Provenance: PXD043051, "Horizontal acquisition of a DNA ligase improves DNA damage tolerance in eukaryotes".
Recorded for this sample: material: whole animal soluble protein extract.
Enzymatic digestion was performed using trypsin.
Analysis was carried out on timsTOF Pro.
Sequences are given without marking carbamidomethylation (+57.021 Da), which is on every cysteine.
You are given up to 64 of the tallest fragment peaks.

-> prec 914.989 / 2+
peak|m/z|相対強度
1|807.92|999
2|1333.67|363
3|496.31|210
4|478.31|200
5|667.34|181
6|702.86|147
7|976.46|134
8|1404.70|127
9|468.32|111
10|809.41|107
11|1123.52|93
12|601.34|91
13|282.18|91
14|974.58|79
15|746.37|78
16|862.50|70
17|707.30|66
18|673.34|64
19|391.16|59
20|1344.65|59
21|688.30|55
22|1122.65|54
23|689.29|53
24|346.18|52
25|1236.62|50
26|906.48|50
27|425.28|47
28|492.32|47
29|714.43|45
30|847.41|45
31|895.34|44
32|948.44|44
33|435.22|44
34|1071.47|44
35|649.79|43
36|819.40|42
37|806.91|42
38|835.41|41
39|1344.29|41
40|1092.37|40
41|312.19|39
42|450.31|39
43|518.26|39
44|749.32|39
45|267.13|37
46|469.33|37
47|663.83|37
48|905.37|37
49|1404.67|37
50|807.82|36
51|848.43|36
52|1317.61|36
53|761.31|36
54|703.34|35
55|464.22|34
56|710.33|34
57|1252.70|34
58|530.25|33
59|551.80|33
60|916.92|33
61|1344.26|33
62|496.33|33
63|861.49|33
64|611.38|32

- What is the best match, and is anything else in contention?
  {"TLPIAPLFETLDDLDR": "99%"}

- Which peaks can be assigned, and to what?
  y14++ 807.92; y11 1333.67; b5 496.31; b5-H2O 478.31; y11++ 667.34; y12++ 702.86; y8 976.46; y12 1404.70; a5 468.32; y9 1123.52; PIA internal 282.18; y6 746.37; y10 1236.62; p-NH3++ 906.48; b4 425.28; PIAPL internal 492.32; y7 847.41; b3 312.19; y4 518.26

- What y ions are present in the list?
  y4, y6, y7, y8, y9, y10, y11, y12 and y14.

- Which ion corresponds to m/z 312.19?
  That's b3 at m/z 312.19, in other words the first 3 residues (TLP), charge 1+.